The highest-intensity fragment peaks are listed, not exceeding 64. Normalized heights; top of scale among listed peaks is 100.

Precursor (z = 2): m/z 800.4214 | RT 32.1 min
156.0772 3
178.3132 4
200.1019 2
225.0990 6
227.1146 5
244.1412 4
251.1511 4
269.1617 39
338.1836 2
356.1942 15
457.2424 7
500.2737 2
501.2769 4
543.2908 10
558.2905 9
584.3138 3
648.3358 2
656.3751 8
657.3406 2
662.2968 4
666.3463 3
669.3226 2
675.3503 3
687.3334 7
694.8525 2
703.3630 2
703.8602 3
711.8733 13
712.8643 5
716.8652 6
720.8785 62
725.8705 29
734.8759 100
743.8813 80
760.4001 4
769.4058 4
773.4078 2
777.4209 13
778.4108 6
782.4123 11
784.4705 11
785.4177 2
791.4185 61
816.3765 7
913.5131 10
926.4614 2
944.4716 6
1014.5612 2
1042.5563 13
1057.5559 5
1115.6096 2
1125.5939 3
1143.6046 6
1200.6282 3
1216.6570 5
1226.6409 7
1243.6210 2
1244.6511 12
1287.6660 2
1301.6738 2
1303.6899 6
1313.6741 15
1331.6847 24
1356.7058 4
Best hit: SRIGEIKEETTSHL (0.99)
PTMs: none
Monoisotopic mass: 1598.8264 Da
Backbone bonds with an ion: 11 of 13
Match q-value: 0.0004
Peptide ends: one end was not made by the enzyme
Ions assigned:
156.0772 3 unknown
178.3132 4 unknown
200.1019 2 unknown
225.0990 6 SH internal
227.1146 5 b2-NH3
244.1412 4 b2
251.1511 4 y2-H2O
269.1617 39 y2
338.1836 2 y3-H2O
356.1942 15 y3
457.2424 7 y4
500.2737 2 EIKE internal
501.2769 4 unknown
543.2908 10 b5
558.2905 9 y5
584.3138 3 unknown
648.3358 2 unknown
656.3751 8 b6
657.3406 2 b12-H2O++
662.2968 4 unknown
666.3463 3 b12++
669.3226 2 y6-H2O
675.3503 3 unknown
687.3334 7 y6
694.8525 2 unknown
703.3630 2 unknown
703.8602 3 unknown
711.8733 13 unknown
712.8643 5 unknown
716.8652 6 unknown
720.8785 62 unknown
725.8705 29 b13-H2O++
734.8759 100 b13++
743.8813 80 unknown
760.4001 4 unknown
769.4058 4 unknown
773.4078 2 unknown
777.4209 13 unknown
778.4108 6 unknown
782.4123 11 unknown
784.4705 11 b7
785.4177 2 unknown
791.4185 61 parent-H2O++
816.3765 7 y7
913.5131 10 b8
926.4614 2 y8-H2O
944.4716 6 y8
1014.5612 2 a9
1042.5563 13 b9
1057.5559 5 y9
1115.6096 2 a10
1125.5939 3 b10-H2O
1143.6046 6 b10
1200.6282 3 unknown
1216.6570 5 a11
1226.6409 7 b11-H2O
1243.6210 2 y11
1244.6511 12 b11
1287.6660 2 unknown
1301.6738 2 unknown
1303.6899 6 a12
1313.6741 15 b12-H2O
1331.6847 24 b12
1356.7058 4 y12

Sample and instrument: Species of origin: Homo sapiens. Sample conditions: method: Orbitrap Fusion Lumos, chymotrypsin digest, EThcD. The protein sample was treated with chymotrypsin for digestion. Method used for fragmentation: HCD.